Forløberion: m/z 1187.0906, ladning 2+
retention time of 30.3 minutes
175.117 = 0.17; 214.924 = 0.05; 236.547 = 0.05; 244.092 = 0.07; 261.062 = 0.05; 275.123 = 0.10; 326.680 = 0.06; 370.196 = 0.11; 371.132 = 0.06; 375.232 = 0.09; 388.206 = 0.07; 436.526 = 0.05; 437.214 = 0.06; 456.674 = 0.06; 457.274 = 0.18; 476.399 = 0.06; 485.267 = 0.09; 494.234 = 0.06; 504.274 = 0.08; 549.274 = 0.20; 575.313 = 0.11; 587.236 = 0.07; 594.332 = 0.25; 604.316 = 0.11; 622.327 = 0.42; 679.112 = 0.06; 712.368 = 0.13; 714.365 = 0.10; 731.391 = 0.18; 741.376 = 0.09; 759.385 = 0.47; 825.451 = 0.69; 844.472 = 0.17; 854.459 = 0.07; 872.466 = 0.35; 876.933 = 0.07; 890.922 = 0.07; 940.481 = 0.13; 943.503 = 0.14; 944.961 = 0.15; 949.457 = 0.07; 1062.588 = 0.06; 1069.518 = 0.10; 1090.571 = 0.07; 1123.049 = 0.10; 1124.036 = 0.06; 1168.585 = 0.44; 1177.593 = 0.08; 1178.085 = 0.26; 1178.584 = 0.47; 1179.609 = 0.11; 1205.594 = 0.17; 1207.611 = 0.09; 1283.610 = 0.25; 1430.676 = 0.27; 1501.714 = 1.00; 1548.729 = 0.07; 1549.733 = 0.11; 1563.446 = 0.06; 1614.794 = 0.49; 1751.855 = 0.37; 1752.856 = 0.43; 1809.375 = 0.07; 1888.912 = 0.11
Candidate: KGEGIHHIAFDVEDIHAEISR (prob. 0.99)
Modified residues: none
Formula: C104H161N31O33
Bond coverage: 16 of 20
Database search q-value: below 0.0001
Protein match: Methylmalonyl-CoA epimerase (Fjoh_0659, A5FM83)
Position in protein: 72-92
Observed mass: 2372.167 Da
Annotation: y1 at 175.117, int. GEG at 244.092, int. HH at 275.123, y3 at 375.232, int. IHH at 388.206, int. EGIH at 437.214, a5 at 457.274, b5 at 485.267, y4 at 504.274, y5 at 575.313, a6 at 594.332, b6-H2O at 604.316, b6 at 622.327, y6 at 712.368, a7 at 731.391, b7-H2O at 741.376, b7 at 759.385, y7 at 825.451, a8 at 844.472, b8-H2O at 854.459, b8 at 872.466, y8 at 940.481, b9 at 943.503, y16^2+ at 944.961, y9 at 1069.518, b10 at 1090.571, y20^2+ at 1123.049, y10 at 1168.585, parent-H2O^2+ at 1178.085, parent-NH3^2+ at 1178.584, b11 at 1205.594, y11 at 1283.610, y12 at 1430.676, y13 at 1501.714, b14 at 1548.729, b14 M+1 at 1549.733, y14 at 1614.794, y15 at 1751.855, y15 M+1 at 1752.856, y16 at 1888.912

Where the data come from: This one is from Flavobacterium johnsoniae UW101. Experimental condition: strain: UW101; material: soluble fraction; extract: SDS-PAGE gel bands, trypsin digest. The enzyme used for digestion was trypsin. The experiment used Orbitrap Fusion Lumos as its mass spectrometer.